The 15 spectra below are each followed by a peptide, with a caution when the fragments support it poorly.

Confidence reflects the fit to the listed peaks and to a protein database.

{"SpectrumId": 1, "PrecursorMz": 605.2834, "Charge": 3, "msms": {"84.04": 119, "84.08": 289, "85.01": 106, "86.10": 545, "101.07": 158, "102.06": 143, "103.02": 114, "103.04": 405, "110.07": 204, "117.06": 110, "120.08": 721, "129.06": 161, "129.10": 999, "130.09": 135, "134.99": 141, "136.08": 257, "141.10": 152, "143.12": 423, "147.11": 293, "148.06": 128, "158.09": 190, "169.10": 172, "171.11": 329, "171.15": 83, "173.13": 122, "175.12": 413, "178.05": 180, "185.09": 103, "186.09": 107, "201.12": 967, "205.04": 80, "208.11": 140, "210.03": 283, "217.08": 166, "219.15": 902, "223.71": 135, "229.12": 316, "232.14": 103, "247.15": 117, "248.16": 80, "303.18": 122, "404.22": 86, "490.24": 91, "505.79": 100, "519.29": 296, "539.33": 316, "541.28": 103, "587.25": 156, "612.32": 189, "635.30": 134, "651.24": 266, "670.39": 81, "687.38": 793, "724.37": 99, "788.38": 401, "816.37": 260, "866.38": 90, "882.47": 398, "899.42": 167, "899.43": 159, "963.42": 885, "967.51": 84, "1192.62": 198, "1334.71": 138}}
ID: no reliable match
Observed mass: 1812.828 Da

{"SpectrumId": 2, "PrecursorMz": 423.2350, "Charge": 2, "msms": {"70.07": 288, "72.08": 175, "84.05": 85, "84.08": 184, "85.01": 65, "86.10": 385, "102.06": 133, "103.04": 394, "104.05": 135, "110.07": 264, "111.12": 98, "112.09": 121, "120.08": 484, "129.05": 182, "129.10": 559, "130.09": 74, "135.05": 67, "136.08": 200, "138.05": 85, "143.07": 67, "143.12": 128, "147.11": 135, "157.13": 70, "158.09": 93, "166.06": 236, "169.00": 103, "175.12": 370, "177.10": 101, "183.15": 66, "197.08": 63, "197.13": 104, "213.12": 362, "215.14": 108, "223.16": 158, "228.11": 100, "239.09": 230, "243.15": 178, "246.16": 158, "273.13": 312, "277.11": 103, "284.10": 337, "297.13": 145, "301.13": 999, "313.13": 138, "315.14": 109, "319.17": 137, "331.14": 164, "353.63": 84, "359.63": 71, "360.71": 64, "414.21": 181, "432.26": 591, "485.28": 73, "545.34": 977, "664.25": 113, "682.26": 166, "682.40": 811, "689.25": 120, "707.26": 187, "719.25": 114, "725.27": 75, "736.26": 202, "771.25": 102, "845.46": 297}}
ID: YHILGSR - 0.85
Modified residues: none | Source protein: FAS1 domain-containing protein (CHLRE_14g616350v5, A0A2K3CXL5) | Species: Chlamydomonas reinhardtii | Observed mass: 844.455 Da
Labelled peaks:
m/z 86.10: L/I immonium
m/z 110.07: H immonium
m/z 112.09: R-NH3 immonium
m/z 136.08: Y immonium
m/z 158.09: y1-NH3
m/z 175.12: y1
m/z 273.13: a2
m/z 301.13: b2
m/z 319.17: y3
m/z 414.21: b3
m/z 432.26: y4
m/z 545.34: y5
m/z 682.40: y6
m/z 845.46: precursor

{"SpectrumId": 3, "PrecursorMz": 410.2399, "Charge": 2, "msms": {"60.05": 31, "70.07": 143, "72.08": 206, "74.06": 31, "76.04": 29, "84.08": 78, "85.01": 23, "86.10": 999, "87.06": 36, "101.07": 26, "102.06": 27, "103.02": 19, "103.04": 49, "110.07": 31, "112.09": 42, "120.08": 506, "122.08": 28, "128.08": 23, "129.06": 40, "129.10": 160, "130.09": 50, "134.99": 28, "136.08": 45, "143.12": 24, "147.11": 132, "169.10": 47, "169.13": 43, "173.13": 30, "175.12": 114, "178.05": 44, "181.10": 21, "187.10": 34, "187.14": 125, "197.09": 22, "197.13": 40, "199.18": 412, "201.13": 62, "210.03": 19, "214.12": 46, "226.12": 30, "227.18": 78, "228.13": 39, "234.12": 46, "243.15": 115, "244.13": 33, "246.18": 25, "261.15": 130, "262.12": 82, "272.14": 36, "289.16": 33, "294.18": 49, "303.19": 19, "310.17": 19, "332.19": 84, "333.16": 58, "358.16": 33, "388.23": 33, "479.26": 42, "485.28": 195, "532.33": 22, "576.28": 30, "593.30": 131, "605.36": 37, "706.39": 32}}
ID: LLNFANK - 0.95
Modified residues: none | Source protein: E4 ubiquitin-protein ligase UFD2 (UFD2, P54860) | Species: Saccharomyces cerevisiae | Observed mass: 818.465 Da
Labelled peaks:
m/z 84.08: K-NH3 immonium
m/z 86.10: L/I immonium
m/z 87.06: N immonium
m/z 120.08: F immonium
m/z 129.10: y1-H2O
m/z 130.09: y1-NH3
m/z 147.11: y1
m/z 199.18: a2
m/z 227.18: b2
m/z 228.13: internal-LN
m/z 234.12: internal-NF-CO
m/z 243.15: y2-H2O
m/z 244.13: y2-NH3
m/z 261.15: y2
m/z 262.12: internal-NF
m/z 332.19: y3
m/z 333.16: internal-NFA
m/z 479.26: y4
m/z 576.28: y5-NH3
m/z 593.30: y5
m/z 706.39: y6

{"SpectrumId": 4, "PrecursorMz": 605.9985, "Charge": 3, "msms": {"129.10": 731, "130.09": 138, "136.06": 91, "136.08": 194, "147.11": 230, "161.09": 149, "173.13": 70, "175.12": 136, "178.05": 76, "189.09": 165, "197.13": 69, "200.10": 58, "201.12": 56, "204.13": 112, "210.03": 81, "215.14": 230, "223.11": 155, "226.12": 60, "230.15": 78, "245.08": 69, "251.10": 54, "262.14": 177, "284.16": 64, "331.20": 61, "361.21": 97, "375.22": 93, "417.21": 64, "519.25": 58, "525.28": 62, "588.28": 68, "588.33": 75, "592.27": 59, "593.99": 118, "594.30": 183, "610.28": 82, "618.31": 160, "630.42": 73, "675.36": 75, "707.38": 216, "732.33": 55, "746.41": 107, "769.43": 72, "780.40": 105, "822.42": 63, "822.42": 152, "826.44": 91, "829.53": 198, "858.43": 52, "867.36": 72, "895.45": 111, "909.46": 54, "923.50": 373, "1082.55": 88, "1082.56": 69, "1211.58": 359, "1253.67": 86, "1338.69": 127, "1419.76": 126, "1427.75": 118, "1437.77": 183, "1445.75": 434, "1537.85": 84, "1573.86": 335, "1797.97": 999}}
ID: unassigned
Observed mass: 1814.974 Da

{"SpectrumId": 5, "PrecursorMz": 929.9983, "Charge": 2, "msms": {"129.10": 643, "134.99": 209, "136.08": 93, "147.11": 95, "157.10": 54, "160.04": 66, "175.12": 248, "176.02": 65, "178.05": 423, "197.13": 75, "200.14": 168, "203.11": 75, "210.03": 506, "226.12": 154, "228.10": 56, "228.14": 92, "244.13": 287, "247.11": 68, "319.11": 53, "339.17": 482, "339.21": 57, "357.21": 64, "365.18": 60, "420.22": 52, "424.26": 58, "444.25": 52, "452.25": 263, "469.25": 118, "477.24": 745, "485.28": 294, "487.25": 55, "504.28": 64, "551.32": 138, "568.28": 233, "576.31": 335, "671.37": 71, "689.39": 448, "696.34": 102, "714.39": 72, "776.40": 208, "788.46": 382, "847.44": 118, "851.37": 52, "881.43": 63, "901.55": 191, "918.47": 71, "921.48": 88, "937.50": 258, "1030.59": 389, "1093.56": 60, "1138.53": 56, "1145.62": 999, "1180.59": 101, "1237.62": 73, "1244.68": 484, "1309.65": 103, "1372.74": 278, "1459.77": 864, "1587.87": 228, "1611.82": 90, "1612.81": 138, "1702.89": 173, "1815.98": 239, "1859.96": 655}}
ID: not identified
Observed mass: 1857.982 Da

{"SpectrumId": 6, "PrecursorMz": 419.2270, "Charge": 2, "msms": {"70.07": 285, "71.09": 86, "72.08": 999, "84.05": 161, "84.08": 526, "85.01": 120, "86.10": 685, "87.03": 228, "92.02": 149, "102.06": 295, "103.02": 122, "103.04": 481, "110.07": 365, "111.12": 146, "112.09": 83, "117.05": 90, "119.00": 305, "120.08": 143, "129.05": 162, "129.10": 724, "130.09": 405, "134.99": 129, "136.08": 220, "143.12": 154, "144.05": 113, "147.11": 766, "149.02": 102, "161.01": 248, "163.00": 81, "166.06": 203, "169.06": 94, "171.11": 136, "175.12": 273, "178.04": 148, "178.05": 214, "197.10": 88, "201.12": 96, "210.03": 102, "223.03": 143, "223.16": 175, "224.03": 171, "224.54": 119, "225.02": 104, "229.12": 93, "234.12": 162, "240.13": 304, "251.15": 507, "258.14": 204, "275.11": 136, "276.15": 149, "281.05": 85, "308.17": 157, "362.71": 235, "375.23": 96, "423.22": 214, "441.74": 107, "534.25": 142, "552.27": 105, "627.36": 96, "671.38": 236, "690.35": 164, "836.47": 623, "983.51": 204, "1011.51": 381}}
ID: no peptide assigned
Observed mass: 836.439 Da

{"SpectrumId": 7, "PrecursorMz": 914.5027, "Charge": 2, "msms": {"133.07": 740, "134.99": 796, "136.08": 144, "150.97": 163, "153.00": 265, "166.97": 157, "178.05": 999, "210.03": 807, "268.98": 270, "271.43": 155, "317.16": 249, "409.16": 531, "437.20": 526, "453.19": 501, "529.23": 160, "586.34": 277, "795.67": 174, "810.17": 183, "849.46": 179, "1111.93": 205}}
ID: not identified
Observed mass: 1826.991 Da

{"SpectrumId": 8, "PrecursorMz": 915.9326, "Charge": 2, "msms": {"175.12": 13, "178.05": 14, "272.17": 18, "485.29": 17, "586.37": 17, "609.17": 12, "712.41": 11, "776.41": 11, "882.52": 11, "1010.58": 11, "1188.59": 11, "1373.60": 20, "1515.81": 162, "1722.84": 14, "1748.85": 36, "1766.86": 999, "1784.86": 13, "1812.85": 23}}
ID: unassigned
Observed mass: 1829.851 Da

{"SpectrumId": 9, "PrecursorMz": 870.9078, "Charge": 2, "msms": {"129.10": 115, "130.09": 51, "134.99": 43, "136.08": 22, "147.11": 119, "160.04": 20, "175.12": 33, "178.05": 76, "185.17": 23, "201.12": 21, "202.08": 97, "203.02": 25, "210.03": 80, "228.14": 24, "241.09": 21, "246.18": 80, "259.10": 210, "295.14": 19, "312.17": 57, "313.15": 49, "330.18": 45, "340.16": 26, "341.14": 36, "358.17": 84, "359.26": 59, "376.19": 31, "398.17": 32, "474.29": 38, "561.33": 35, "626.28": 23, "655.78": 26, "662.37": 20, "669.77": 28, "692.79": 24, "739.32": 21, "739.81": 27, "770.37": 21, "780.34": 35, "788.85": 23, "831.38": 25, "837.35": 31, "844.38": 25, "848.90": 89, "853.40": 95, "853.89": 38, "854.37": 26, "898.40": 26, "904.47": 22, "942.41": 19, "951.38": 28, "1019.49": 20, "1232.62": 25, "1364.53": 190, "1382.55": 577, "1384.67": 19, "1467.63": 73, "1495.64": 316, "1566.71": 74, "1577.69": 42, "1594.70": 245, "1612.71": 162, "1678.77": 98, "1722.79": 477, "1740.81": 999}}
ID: unknown
Observed mass: 1739.801 Da

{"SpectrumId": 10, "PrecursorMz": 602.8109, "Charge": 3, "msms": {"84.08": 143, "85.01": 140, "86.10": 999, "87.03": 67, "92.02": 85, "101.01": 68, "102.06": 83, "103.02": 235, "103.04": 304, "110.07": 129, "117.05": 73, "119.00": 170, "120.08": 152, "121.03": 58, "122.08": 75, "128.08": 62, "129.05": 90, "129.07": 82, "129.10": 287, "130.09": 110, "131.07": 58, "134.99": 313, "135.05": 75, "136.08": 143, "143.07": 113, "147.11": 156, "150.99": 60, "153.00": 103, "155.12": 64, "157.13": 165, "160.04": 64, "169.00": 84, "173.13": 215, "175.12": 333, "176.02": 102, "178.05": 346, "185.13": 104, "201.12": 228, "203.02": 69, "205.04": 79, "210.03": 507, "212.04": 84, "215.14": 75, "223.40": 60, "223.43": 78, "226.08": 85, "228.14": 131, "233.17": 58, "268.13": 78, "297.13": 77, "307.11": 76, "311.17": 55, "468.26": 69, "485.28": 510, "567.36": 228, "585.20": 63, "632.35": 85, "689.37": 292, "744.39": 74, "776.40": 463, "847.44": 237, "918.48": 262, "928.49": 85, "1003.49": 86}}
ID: no confident match
Observed mass: 1805.411 Da

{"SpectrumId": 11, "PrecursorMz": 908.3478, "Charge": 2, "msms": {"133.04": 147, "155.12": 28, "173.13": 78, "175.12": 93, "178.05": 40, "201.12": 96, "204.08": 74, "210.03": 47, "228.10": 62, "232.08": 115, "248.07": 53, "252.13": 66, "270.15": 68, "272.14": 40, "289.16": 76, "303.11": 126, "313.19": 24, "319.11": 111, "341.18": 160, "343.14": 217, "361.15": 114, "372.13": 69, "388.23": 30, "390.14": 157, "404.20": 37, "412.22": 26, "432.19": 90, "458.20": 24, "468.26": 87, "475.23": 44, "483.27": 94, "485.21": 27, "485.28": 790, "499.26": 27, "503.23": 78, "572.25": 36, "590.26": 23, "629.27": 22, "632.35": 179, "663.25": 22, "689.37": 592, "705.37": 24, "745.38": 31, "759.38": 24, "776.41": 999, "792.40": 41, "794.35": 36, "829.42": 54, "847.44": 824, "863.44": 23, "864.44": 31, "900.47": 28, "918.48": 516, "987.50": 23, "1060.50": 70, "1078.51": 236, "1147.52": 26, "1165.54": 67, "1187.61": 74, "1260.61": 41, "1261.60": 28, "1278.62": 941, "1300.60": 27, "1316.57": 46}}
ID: unknown
Observed mass: 1814.681 Da

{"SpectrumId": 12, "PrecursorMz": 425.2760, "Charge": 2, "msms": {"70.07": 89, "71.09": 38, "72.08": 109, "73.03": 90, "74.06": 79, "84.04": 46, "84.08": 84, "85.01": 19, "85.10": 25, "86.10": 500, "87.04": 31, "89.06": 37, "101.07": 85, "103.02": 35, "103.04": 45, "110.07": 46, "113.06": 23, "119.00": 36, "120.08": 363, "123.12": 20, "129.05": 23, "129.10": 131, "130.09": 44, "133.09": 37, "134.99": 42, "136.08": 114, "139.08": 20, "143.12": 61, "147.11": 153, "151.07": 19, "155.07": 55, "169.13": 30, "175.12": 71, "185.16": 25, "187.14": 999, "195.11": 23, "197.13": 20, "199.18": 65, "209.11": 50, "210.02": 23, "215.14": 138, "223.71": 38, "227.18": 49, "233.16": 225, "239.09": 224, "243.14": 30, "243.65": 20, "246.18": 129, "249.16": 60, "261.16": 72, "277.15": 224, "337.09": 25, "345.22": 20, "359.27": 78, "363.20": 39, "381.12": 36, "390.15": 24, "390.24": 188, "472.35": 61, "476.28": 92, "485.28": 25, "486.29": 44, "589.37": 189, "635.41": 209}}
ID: TLYLLVK - 0.40 or TIYIIVK - 0.40
Observed mass: 848.537 Da
Labelled peaks (best match):
m/z 72.08: V immonium
m/z 74.06: a1
m/z 84.08: K-NH3 immonium
m/z 86.10: L/I immonium
m/z 129.10: y1-H2O
m/z 130.09: y1-NH3
m/z 136.08: Y immonium
m/z 147.11: y1
m/z 187.14: a2
m/z 197.13: b2-H2O
m/z 199.18: internal-LL-CO
m/z 215.14: b2
m/z 227.18: internal-LL
m/z 246.18: y2
m/z 249.16: internal-LY-CO
m/z 277.15: internal-LY
m/z 359.27: y3
m/z 390.24: internal-LYL
m/z 472.35: y4
m/z 635.41: y5

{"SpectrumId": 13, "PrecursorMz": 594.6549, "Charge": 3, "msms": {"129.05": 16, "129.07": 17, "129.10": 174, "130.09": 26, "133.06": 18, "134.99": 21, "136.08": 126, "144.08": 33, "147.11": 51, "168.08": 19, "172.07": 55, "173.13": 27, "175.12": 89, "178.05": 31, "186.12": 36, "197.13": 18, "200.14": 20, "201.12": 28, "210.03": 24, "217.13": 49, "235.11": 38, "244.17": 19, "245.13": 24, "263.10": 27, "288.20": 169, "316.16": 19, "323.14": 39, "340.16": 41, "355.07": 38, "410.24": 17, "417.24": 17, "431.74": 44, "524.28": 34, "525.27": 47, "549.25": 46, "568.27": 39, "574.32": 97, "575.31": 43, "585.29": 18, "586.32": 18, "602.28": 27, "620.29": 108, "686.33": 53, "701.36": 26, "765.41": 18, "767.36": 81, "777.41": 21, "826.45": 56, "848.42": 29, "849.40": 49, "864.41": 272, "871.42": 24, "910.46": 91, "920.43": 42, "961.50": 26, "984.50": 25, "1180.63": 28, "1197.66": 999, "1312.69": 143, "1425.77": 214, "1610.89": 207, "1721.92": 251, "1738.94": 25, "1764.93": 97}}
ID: not identified
Observed mass: 1780.943 Da

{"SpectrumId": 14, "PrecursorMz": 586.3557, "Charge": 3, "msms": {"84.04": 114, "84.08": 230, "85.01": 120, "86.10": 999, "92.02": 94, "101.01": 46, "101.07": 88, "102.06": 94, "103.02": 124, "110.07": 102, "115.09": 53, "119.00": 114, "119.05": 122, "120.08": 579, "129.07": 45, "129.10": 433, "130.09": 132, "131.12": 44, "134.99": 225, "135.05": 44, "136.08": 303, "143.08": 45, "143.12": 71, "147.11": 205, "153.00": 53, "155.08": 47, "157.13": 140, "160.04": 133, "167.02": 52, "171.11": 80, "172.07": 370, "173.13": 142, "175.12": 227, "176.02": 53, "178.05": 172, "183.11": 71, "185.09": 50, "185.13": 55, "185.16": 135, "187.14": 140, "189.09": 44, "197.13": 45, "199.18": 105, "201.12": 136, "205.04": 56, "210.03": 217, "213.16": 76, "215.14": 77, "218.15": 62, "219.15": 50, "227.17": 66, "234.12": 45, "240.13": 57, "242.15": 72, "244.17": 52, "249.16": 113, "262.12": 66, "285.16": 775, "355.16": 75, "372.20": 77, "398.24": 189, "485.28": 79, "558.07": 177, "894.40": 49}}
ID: no reliable match
Observed mass: 1756.045 Da

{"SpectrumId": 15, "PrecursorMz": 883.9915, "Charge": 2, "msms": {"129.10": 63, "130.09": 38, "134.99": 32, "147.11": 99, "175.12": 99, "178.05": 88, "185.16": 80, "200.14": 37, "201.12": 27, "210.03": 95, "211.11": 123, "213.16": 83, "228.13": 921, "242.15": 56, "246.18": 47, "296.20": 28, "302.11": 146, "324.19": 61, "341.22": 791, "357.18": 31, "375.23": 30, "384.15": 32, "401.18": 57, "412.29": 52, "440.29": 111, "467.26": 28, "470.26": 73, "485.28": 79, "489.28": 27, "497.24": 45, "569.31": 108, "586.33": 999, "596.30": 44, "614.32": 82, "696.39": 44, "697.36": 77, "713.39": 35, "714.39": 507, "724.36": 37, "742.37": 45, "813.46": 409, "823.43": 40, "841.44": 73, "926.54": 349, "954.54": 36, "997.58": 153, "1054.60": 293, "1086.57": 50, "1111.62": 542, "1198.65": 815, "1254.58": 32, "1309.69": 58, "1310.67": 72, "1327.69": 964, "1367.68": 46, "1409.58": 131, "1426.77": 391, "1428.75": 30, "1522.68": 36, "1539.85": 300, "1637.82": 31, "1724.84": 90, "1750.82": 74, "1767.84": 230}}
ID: no peptide assigned
Observed mass: 1765.968 Da

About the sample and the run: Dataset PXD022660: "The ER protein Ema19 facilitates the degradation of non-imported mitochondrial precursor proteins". The study's record names Chlamydomonas reinhardtii and Saccharomyces cerevisiae. The study asks how the ER membrane protein Ema19 affects the fate of mitochondrial precursor proteins that fail to be imported in yeast. The sample was digested using trypsin. Analysis was carried out on Q Exactive HF. Fragment peaks have been charge-reduced to 1+ wherever their charge could be determined.